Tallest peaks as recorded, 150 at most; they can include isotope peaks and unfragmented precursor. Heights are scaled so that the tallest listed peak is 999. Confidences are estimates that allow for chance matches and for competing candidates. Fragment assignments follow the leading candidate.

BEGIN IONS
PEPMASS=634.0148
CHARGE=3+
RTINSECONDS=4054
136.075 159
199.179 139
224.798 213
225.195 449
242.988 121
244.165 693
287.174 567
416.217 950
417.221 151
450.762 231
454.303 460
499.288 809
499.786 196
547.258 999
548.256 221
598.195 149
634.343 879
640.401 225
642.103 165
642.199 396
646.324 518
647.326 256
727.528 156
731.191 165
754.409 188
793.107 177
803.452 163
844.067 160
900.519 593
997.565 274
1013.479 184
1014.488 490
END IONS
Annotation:
mz,ion
244.165,y(2)
454.303,y(4)
640.401,y(6)
900.519,y(8)
450.762,y(8)++
997.565,y(9)
499.288,y(9)++
287.174,b(2)
416.217,b(3)
547.258,b(4)
646.324,b(5)
136.075,imm. Y
417.221,b(3) 13C
499.786,y(9)++ 13C
647.326,b(5) 13C
Call: [+26.0157]-LFEMVLGSPPYSVPLPK
Probability correct: 90%
PTMs: an acetaldehyde adduct on the N-terminus | Precursor mass error: +0.5 ppm | Explained intensity: 62% | Backbone bonds with an ion: 9 of 16 | Species: Canis lupus | Order taken from the database: L1-F2, L6-S8, P10-Y11, S12-V13, P14-L15, P16-K17

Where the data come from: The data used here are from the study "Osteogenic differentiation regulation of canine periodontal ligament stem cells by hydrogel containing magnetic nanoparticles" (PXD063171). This one is from Canis lupus lupus. Conditions of this sample: material: periodontal ligament stem cells. Digest: trypsin. Spectrometer: Q Exactive.